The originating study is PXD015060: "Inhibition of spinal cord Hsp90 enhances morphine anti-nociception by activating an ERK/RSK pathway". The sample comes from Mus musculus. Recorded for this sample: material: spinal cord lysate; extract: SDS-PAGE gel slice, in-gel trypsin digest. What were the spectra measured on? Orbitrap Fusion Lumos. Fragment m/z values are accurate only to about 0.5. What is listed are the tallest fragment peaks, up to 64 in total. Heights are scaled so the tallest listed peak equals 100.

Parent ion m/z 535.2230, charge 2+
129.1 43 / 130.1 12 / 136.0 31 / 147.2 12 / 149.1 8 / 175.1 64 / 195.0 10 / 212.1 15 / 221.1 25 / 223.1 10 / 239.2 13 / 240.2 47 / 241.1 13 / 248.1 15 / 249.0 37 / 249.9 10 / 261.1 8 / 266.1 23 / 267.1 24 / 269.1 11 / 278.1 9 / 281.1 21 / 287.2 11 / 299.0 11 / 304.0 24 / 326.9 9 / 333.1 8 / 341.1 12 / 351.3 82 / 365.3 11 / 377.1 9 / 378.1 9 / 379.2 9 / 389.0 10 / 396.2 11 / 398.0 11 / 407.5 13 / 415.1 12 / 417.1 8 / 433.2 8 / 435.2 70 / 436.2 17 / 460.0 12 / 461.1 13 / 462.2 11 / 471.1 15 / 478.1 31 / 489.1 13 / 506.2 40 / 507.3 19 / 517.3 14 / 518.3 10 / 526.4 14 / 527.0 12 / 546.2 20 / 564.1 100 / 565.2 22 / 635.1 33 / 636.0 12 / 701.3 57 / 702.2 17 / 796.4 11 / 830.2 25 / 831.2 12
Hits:
- [Gln->pyro-Glu]-QQEHEMER (near certain)
Modifications: cyclisation to pyroglutamate on the N-terminus; Elemental formula: C42H64N14O17S; Monoisotopic mass: 1068.4295 Da; Matched intensity: 52%; Neutral mass: 1068.431 Da
Ion assignments:
175.1 y1
212.1 a2
223.1 b2-NH3
240.2 b2
304.0 y2
341.1 a3
351.3 y5++ or b3-H2O
435.2 y3
436.2 y3 iso1
489.1 b4-NH3
506.2 b4
526.4 parent-H2O++
564.1 y4
565.2 y4 iso1
635.1 b5
636.0 b5 iso1
701.3 y5
702.2 y5 iso1
830.2 y6
831.2 y6 iso1